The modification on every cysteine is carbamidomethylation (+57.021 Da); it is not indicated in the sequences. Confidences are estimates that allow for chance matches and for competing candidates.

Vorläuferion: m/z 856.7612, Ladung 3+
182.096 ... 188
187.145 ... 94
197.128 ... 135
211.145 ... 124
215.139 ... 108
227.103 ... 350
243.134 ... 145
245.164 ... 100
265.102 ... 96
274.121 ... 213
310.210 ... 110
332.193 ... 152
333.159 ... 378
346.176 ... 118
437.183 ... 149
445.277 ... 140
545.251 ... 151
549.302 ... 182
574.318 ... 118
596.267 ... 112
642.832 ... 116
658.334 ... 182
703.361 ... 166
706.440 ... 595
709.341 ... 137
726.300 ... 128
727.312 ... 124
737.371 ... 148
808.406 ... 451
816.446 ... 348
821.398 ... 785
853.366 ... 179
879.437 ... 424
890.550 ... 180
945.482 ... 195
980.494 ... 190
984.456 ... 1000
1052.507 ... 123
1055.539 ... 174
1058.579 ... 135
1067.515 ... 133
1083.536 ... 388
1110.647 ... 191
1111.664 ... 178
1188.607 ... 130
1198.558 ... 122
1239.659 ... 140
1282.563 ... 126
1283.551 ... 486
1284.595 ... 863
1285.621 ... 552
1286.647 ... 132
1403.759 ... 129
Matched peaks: 332.193 [y3] | 445.277 [y4] | 574.318 [y5] | 703.361 [y6] | 816.446 [y7] | 945.482 [y8] | 1058.579 [y9] | 642.832 [y11++] | 545.251 [b4] | 658.334 [b5] | 821.398 [b6] | 984.456 [b7] | 1083.536 [b8] | 1284.595 [b10] | 1055.539 [a8]
Proposed peptides:
1. RLCDLYYVNSPELELEELNAK (99%)
Modifications: only the fixed ones
Molecular formula: C113H178N28O38S
Theoretical neutral mass: 2567.2578 Da
Precursor error: +1.6 ppm
Matched intensity: 39%
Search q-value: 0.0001
Observed mass: 2567.262 Da
Stretches of unproven order: R1-D4, N9-S10, P11-E12, N19-K21

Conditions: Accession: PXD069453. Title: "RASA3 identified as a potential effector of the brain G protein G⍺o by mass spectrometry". Sample source (organism): Mus musculus. Conditions of this sample: material: whole brain lysate immunoprecipitate; treatment: anti-Gαo IP, GTPγS; dose: 100 µM nucleotide; extract: gel plug in-gel tryptic digest. Enzyme: trypsin. Spectra from Q Exactive Plus.